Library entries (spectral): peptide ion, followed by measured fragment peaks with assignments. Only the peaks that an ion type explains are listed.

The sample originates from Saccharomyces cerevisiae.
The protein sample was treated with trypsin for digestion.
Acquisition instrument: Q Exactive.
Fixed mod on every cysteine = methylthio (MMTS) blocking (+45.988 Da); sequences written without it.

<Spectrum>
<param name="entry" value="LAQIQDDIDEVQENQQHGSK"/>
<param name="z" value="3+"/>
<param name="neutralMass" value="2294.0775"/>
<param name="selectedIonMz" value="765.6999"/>
<mz>313.186 1055.482 927.419 185.128 1038.461 798.387 1154.545 291.166 1398.621 214.155 428.227 472.203 242.149 200.103 1283.600 245.076 926.903 359.119 244.093 935.420 234.145 926.414 344.145 991.946 871.883 910.403 813.868 398.277 699.812 871.384 684.343 909.407 426.272 756.359 1047.480 519.738 1037.465 556.286 781.348</mz>
<height>100 70 55 49 43 38 38 37 33 33 30 28 27 26 23 22 21 20 17 17 16 15 15 14 13 8 8 8 8 8 8 7 7 7 6 6 6 6 5</height>
<annotation>"b3+" "y9+" "y8+" "b2+" "y9-NH3+" "y7+" "y10+" "y3+" "y12+" "internal-QI-CO" "y4+" "internal-IQDD" "internal-QI" "internal-AQ" "y11+" "internal-DE" "y16-NH3++" "internal-QDD" "internal-QD" "y16++" "y2+" "y16-H2O++" "internal-DDI" "y17++" "y15++ isotope" "y8-NH3+" "y14++" "a4+" "y12++" "y15++" "y6+" "y8-H2O+" "b4+" "y13++" "y18-NH3++" "y9-NH3++" "y9-H2O+" "y5+" "y7-NH3+"</annotation>
</Spectrum>
Chance of being right: 99%

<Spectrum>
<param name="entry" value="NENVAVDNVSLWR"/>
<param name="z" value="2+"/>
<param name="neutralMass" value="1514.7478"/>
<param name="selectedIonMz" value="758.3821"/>
<mz>1059.555 244.092 988.520 889.452 173.128 358.133 201.123 774.428 175.119 1158.621 457.204 1272.677 226.082 186.124 216.097 561.313 214.118 361.196 528.242 340.124 159.092</mz>
<height>100 73 58 57 55 41 34 25 22 20 19 19 17 15 15 14 12 11 11 10 9</height>
<annotation>"y9+" "b2+" "y8+" "y7+" "internal-SL-CO" "b3+" "internal-SL" "y6+" "y1+" "y10+" "b4+" "y11+" "b2-H2O+" "internal-NV-CO" "a2+" "y4+" "internal-NV" "y2+" "b5+" "b3-H2O+" "imm. W"</annotation>
</Spectrum>
Chance of being right: 99%

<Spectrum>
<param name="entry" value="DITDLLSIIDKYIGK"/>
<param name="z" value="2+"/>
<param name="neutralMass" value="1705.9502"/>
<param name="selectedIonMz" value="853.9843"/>
<mz>201.122 1036.598 445.190 229.117 558.274 1149.681 129.102 330.164 836.476 317.217 480.274 204.133</mz>
<height>100 98 69 60 31 30 27 26 24 23 23 19</height>
<annotation>"a2+" "y9+" "b4+" "b2+" "b5+" "y10+" "y1-H2O+" "b3+" "y7+" "y3+" "y4+" "y2+"</annotation>
</Spectrum>
Chance of being right: 99%

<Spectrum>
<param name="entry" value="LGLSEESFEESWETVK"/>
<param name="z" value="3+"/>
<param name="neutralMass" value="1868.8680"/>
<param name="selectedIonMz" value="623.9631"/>
<mz>129.102 749.379 147.112 878.423 476.271 159.091 1007.466 662.348 347.229 130.086 989.463 171.112 346.126 143.118</mz>
<height>100 79 75 60 57 43 40 36 36 35 14 14 14 12</height>
<annotation>"y1-H2O+" "y6+" "y1+" "y7+" "y4+" "imm. W" "y8+" "y5+" "y3+" "y1-NH3+" "y8-H2O+" "b2+" "internal-SEE" "a2+"</annotation>
</Spectrum>
Chance of being right: 99%